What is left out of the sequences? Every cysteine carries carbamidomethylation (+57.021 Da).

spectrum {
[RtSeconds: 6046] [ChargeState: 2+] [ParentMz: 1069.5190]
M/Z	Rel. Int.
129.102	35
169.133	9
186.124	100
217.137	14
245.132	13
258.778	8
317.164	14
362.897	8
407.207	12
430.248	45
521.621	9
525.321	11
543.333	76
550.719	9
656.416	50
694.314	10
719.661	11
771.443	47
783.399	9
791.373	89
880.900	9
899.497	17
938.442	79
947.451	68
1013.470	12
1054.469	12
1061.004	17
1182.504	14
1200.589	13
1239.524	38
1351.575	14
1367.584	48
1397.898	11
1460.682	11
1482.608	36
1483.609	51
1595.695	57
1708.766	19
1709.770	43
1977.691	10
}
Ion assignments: [(407.207, "y3 +MTR"), (694.314, "y6 +ASE"), (791.373, "y7 +P"), (938.442, "y8 +F"), (1182.504, "y10 +ED"), (1239.524, "y11 +G"), (1367.584, "y12 +Q"), (1482.608, "y13 +D"), (1595.695, "y14 +L"), (1708.766, "y15 +I"), (947.451, "y17^2+ +GK"), (245.132, "b2 +IM"), (430.248, "b4 +GK"), (543.333, "b5 +I"), (656.416, "b6 +L"), (771.443, "b7 +D"), (899.497, "b8 +Q"), (1200.589, "b11 +GED"), (525.321, "b5-H2O"), (217.137, "a2"), (1061.004, "prec-NH3^2+"), (186.124, "internal GK"), (317.164, "internal MGK"), (1483.609, "y13 isotope")]
Leading candidate: IMGKILDQGEDFPASEMTR
Confidence: 0.99
Other contenders: none
Modified residues: none
Theoretical neutral mass: 2137.0184 Da
Precursor error: +2.4 ppm
Explained intensity: 81%
Bond coverage: 11 of 18
Source protein: Endoplasmic reticulum resident protein 29 (ERP29, P30040)
Protein positions: 205-223
Measured neutral mass: 2137.023 Da
Stretches of unproven order: I1-M2, G3-K4, E10-D11, A14-E16, M17-R19

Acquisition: Species: Homo sapiens. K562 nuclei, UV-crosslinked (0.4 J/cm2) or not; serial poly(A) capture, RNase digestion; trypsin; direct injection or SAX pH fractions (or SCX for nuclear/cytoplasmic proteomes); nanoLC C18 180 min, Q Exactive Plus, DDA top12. The sample: strain: K562; material: cytoplasmic fraction; extract: total protein; method: nanoLC-MS/MS Q Exactive Plus, data-dependent. The digesting enzyme was trypsin. Fragmentation type: HCD.